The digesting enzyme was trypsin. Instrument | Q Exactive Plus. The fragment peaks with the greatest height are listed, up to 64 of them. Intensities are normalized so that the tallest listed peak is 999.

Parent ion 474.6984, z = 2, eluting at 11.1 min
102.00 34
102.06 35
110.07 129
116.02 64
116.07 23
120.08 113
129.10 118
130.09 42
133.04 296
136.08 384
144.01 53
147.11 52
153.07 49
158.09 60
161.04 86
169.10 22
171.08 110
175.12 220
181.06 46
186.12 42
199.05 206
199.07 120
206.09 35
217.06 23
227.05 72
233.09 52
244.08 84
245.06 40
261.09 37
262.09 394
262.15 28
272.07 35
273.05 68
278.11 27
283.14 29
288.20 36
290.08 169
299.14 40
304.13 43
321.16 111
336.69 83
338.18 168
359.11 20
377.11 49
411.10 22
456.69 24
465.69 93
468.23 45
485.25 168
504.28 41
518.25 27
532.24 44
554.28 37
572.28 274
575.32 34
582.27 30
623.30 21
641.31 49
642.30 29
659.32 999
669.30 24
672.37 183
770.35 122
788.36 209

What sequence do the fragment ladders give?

The precursor's neutral mass is 947.382 Da, given m/z 474.6984 and charge 2+.

y-ion series, C-terminus onward, starting at 19.018 (water plus a proton):
y1 175.12: +156.10 = R
y2 338.18: +163.06 = Y
y3 485.25: +147.07 = F
y4 572.28: +87.03 = S
y5 659.32: +87.04 = S
y6 788.36: +129.04 = E
The whole peptide (MH+) lies 160.03 above the last y ion, matching C(+57.02)

b fragments, read from the N-terminus, starting with one proton (1.007):
b2 290.08: +289.07 = a gap that could be C(+57.02) + E
b3 377.11: +87.03 = S

Peptide matched to the spectrum: C[+57.0215]ESSFYR, computed mass 947.381 Da.

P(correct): 99%
Peak identities: y_5 659.32, a_2 262.09, imm(Y) 136.08, a_1 133.04, y_4 572.28, y_1 175.12, y_6 788.36, b_2 290.08, y_2 338.18, y_3 485.25, y_6-H2O 770.35, imm(F) 120.08, y_2-NH3 321.16, precursor-H2O 2+ 465.69, y_1-NH3 158.09, y_5-H2O 641.31, b_3 377.11, y_3-NH3 468.23, y_4-H2O 554.28, b_2-H2O 272.07, imm(E) 102.06, y_5-NH3 642.30, b_3-H2O 359.11